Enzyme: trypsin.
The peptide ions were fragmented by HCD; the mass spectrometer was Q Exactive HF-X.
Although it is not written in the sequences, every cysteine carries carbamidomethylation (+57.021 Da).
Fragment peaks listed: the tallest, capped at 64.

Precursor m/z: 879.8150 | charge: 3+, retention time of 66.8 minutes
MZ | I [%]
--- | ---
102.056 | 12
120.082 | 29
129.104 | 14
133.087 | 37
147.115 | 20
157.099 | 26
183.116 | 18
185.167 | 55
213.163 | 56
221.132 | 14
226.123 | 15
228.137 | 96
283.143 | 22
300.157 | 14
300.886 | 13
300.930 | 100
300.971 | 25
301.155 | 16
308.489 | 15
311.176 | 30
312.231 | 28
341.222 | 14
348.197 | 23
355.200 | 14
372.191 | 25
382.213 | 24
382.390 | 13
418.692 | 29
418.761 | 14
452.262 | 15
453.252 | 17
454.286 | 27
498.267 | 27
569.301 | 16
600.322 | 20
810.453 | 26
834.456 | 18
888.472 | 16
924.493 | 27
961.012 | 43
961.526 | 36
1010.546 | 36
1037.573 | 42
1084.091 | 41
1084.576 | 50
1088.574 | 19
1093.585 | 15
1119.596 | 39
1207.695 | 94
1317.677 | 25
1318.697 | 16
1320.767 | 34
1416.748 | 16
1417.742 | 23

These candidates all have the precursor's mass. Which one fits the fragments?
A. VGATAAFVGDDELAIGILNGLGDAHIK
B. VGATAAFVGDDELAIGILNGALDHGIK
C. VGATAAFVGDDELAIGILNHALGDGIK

Result: B, VGATAAFVGDDELAIGILNGALDHGIK. b and y ions with a match: 12 for A, 14 for B and 12 for C.

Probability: 99%
Labelled peaks: y1 = 147.115, y4 = 454.286, y5 = 569.301, y8 = 810.453, y9 = 924.493, y10 = 1037.573, y12 = 1207.695, y13 = 1320.767, y19++ = 961.012, y20++ = 1010.546, y21++ = 1084.091, y22++ = 1119.596, b2 = 157.099, b3 = 228.137, b4-H2O = 311.176, b5-H2O = 382.213, b6-H2O = 453.252, b7-H2O = 600.322, a2 = 129.104, internal ALD = 300.157, internal GATA = 301.155, internal ILN = 341.222, Imm-E = 102.056, Imm-F = 120.082